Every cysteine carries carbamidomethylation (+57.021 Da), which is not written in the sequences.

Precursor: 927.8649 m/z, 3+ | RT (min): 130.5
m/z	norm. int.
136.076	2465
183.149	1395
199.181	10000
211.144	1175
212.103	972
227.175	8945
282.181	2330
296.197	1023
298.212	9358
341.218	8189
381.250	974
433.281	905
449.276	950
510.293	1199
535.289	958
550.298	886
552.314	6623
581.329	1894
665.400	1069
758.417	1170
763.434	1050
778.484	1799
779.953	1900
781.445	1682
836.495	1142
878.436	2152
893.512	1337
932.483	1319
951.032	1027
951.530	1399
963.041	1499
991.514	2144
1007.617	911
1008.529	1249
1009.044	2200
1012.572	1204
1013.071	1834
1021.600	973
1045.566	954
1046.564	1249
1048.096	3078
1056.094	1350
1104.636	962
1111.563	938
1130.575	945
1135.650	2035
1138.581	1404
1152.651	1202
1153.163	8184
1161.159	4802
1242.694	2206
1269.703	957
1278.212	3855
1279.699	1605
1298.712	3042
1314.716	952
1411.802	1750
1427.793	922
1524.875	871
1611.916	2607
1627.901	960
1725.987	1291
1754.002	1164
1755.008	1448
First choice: LIAYP(ox)IAVEALSLIYNKDLLPNPPK (prob. 0.75)
Assignments: 136.08 immonium Y, 183.15 int LP-CO, 199.18 a2+, 211.14 int LP, 212.10 int PN, 227.18 b2+, 298.21 b3+, 341.22 y3+, 535.29 y5-NH3+, 552.31 y5+, 665.40 y6+, 778.48 y7+, 893.51 y8+, 963.04 y17++, 1012.57 y18++, 1013.07 y18++ iso1, 1021.60 y9+, 1048.10 y19++, 1104.64 y20++, 1135.65 y10+, 1161.16 y21++, 1242.69 y22++, 1269.70 b23++, 1278.21 y23++, 1298.71 y11+, 1411.80 y12+, 1524.88 y13+, 1611.92 y14+

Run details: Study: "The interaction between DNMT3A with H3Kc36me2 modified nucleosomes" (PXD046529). Species of origin: Homo sapiens. Recorded for this sample: material: recombinant DNMT3A1 (1-427) in complex with H3Kc36me2 nucleosomes; treatment: EDC/sulfo-NHS cross-linking; extract: gel bands above DNMT3A1 1-427, tryptic digest. The sample was digested using trypsin. Measurements were performed with Orbitrap Fusion Lumos as the instrument.